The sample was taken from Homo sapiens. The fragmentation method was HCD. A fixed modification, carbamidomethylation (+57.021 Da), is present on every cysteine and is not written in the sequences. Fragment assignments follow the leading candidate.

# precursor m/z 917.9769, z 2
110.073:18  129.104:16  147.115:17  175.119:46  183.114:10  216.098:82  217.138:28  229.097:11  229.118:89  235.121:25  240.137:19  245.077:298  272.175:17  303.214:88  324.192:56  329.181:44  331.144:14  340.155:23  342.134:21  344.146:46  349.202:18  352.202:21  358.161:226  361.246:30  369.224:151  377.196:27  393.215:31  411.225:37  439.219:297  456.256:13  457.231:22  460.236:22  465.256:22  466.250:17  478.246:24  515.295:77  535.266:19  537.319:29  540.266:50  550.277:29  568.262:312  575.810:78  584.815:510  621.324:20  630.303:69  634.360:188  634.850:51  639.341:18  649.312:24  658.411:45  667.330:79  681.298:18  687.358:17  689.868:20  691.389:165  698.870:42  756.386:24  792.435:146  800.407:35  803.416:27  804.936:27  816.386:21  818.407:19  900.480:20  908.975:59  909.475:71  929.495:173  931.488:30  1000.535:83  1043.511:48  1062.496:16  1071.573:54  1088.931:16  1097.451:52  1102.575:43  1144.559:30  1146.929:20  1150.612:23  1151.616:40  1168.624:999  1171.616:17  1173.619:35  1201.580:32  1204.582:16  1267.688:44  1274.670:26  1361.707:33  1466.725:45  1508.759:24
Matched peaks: y1 175.119; y2 272.175; y3 369.224; y5 537.319; y6 634.360; y7 691.389; y8 792.435; y9 929.495; y9++ 465.256; y10 1000.535; y11 1071.573; y12 1168.624; y12++ 584.815; y13 1267.688; y14++ 698.870; y15++ 756.386; b3 324.192; b4 439.219; b5 568.262; b6 667.330; b10 1043.511; b11 1144.559; b12 1201.580; b15 1466.725; y3-NH3 352.202; y12-H2O 1150.612; y12-H2O++ 575.810; y14-H2O++ 689.868; b6-H2O 649.312; a2 183.114; a4 411.225; a5 540.266; precursor-H2O++ 908.975; internal-LD 229.118; internal-DE 245.077; internal-DEV 344.146; internal-LDE 358.161; internal-PAAH 377.196; internal-VLDE 457.231; internal-PAAHTG 535.266; imm(H) 110.073; precursor-H2O++ isotope 909.475
Possible identities: {"[Gln->pyro-Glu]-QVLDEVPAAHTGPPAPPR": "confident"}
PTMs: cyclisation to pyroglutamate on the N-terminus; Protein's organism: Homo sapiens